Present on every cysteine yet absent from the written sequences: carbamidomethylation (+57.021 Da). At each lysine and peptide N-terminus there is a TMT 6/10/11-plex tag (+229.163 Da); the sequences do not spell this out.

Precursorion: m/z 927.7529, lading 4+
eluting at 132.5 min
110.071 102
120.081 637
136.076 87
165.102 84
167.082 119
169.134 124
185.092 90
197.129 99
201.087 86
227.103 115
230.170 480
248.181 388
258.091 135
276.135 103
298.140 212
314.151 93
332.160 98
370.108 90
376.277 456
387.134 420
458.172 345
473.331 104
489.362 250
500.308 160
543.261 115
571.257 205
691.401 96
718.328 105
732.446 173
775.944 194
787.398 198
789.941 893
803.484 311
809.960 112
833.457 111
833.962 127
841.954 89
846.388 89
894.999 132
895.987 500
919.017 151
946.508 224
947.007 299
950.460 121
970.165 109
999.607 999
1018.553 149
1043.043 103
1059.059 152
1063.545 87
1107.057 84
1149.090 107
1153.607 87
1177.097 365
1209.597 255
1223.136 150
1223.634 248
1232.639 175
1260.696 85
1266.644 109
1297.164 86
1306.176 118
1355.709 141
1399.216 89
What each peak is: 376.277 is y1 | 489.362 is y2 | 732.446 is y4 | 803.484 is y5 | 999.607 is y7 | 500.308 is y7^2 | 787.398 is b5 | 950.460 is b6 | 1063.545 is b7 | 789.941 is b10^2 | 895.987 is b12^2 | 946.508 is b13^2 | 1059.059 is b15^2 | 1223.136 is b19-H2O^2 | 1223.634 is b19-NH3^2 | 1297.164 is b20-NH3^2 | 169.134 is VP-CO internal | 197.129 is VP internal | 120.081 is F immonium | 136.076 is Y immonium | 230.170 is tag ion | 947.007 is b13^2 13C
Peptide: AWEGNYLASKPDTPQTSGTFVPVANELK 90%
Mods: only the fixed ones
Error: +0.3 ppm
Intensity explained: 53%
Protein match: Unconventional myosin-Id (MYO1E, A0ABI7Y7B4)
Location: 878-905
Order not fixed by the main ion series: A1-N5, A8-K10, P11-D12, P14-Q15, T16-V21, P22-V23, N25-E26

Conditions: Sample: Felis catus. Proteins were subjected to digestion with trypsin. What were the spectra measured on? Orbitrap Fusion Lumos.